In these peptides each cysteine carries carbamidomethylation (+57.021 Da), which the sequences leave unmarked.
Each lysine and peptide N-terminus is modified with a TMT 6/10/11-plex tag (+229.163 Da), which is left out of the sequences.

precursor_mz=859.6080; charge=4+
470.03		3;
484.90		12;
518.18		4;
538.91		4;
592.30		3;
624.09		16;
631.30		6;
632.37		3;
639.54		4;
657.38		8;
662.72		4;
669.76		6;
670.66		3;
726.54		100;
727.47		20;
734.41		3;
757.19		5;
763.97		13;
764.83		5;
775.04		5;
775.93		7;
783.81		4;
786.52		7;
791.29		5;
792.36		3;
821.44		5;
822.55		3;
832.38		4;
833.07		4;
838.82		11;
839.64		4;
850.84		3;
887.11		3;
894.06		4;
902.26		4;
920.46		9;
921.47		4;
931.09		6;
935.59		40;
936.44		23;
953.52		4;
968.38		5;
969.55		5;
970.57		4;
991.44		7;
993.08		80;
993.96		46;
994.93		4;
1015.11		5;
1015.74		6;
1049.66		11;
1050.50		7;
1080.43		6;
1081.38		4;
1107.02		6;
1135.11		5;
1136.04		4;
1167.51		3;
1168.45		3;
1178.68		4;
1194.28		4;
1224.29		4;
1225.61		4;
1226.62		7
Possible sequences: {"CQLCECSGNIDPMDPDACDPHTGQCLR": 0.99}
Theoretical neutral mass: 3434.4079 Da
Precursor error: -1.5 ppm
Protein match: Laminin subunit beta-2 (LAMB2, P55268)
Observed mass: 3434.403 Da
Order not shown by the fragments: C1-Q2, G8-N9, P12-M13, P15-D19, P20-H21, T22-R27
Labelled peaks:
470.03		3 (?);
484.90		12 (y8^2);
518.18		4 (b2);
538.91		4 (?);
592.30		3 (?);
624.09		16 (y16^3);
631.30		6 (b3);
632.37		3 (b3 iso1);
639.54		4 (?);
657.38		8 (?);
662.72		4 (?);
669.76		6 (?);
670.66		3 (?);
726.54		100 (b10^2);
727.47		20 (?);
734.41		3 (y6);
757.19		5 (?);
763.97		13 (y13^2);
764.83		5 (?);
775.04		5 (?);
775.93		7 (?);
783.81		4 (?);
786.52		7 (?);
791.29		5 (b4);
792.36		3 (b4 iso1);
821.44		5 (y14^2);
822.55		3 (?);
832.38		4 (?);
833.07		4 (?);
838.82		11 (?);
839.64		4 (?);
850.84		3 (?);
887.11		3 (?);
894.06		4 (?);
902.26		4 (?);
920.46		9 (b5);
921.47		4 (b5 iso1);
931.09		6 (?);
935.59		40 (y16^2);
936.44		23 (?);
953.52		4 (?);
968.38		5 (y8);
969.55		5 (?);
970.57		4 (?);
991.44		7 (?);
993.08		80 (y17^2);
993.96		46 (?);
994.93		4 (?);
1015.11		5 (?);
1015.74		6 (?);
1049.66		11 (y18^2);
1050.50		7 (?);
1080.43		6 (b6);
1081.38		4 (b6 iso1);
1107.02		6 (?);
1135.11		5 (y20^2);
1136.04		4 (?);
1167.51		3 (b7);
1168.45		3 (?);
1178.68		4 (?);
1194.28		4 (?);
1224.29		4 (?);
1225.61		4 (?);
1226.62		7 (?)

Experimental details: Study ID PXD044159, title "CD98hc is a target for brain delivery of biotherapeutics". Sample organism: Homo sapiens. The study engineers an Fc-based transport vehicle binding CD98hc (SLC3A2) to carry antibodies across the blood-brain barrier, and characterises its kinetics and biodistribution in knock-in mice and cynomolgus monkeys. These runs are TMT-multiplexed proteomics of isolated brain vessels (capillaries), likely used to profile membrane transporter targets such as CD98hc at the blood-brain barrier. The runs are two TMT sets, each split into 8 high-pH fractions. Protease used: trypsin. Measured on Orbitrap Fusion (CID). MS2 resolution: low (0.5 m/z tolerance).